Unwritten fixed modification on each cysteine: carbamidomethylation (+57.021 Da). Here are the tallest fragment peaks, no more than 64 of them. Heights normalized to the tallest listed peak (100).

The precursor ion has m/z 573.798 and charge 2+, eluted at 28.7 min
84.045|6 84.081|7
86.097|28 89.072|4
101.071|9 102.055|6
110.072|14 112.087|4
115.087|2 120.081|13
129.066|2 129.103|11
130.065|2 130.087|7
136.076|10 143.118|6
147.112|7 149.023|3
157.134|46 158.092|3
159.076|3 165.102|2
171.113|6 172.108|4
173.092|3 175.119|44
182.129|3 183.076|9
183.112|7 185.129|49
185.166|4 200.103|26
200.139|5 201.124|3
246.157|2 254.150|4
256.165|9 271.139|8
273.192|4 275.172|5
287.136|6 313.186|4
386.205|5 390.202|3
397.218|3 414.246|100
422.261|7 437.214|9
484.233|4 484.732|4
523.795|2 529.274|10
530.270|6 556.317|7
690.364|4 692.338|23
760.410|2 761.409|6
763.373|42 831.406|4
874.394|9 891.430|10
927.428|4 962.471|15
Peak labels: 175.119 = y1 +R | 246.157 = y2 +A | 414.246 = y4 +PA | 529.274 = y5 +D | 692.338 = y6 +Y | 763.373 = y7 +A | 891.430 = y8 +Q | 962.471 = y9 +A | 185.129 = b2 +AL | 256.165 = b3 +A | 158.092 = y1-NH3 | 397.218 = y4-NH3 | 437.214 = y8-H2O++ | 157.134 = a2 | 172.108 = int AQ-CO | 200.103 = int AQ | 271.139 = int AQA | 313.186 = int LAQ | 84.045 = imm Q-NH3 | 86.097 = imm L/I | 101.071 = imm Q | 112.087 = imm R-NH3 | 136.076 = imm Y
Candidates, best first:
- ALAQAYDPAAR (almost certain, 99%)
Modified residues: none
Chemical formula: C50H79N15O16
Matched intensity: 68%
Bonds covered: 8 of 10
Source protein: Uncharacterized protein (FRAAL2890, Q0RLS0)
Precursor neutral mass: 1145.581 Da

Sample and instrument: Derived from Frankia alni ACN14a. Conditions of this sample: strain: ACN14a. The digestion used trypsin. Instrument: Q Exactive.